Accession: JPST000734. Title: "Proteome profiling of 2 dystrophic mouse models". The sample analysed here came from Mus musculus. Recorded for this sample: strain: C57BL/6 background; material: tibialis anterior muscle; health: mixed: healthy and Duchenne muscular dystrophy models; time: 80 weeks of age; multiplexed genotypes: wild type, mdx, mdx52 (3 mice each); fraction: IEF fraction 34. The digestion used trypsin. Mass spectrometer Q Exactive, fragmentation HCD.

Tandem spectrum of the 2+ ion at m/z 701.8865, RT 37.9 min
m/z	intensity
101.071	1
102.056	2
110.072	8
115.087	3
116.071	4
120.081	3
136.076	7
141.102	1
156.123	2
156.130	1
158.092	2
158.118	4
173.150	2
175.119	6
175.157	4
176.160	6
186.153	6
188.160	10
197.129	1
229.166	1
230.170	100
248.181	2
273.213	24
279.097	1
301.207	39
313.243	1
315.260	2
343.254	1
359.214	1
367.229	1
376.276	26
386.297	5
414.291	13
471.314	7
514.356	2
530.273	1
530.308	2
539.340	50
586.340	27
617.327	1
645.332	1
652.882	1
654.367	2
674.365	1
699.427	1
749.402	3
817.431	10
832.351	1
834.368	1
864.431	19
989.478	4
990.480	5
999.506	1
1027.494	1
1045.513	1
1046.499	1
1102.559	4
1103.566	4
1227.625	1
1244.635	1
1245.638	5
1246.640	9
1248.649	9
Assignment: [TMT6plex]-ALGDYDYK[TMT6plex] (prob. 99%)
Chemical formula: C59[13C]8H101N11[15N]2O19 | Error: +2.8 ppm | Matched intensity: 75% | Bonds covered: 7 of 7 | Order not shown by the fragments: none
Fragment annotation: 136.076 is Imm-Y; 230.170 is intact tag; 273.213 is a1; 279.097 is int. DY; 301.207 is b1; 376.276 is y1; 386.297 is a2; 414.291 is b2; 471.314 is b3; 539.340 is y2; 586.340 is b4; 654.367 is y3; 749.402 is b5; 817.431 is y4; 864.431 is b6; 989.478 is y6; 990.480 is y6 isotope; 999.506 is a7; 1027.494 is b7; 1102.559 is y7; 1103.566 is y7 isotope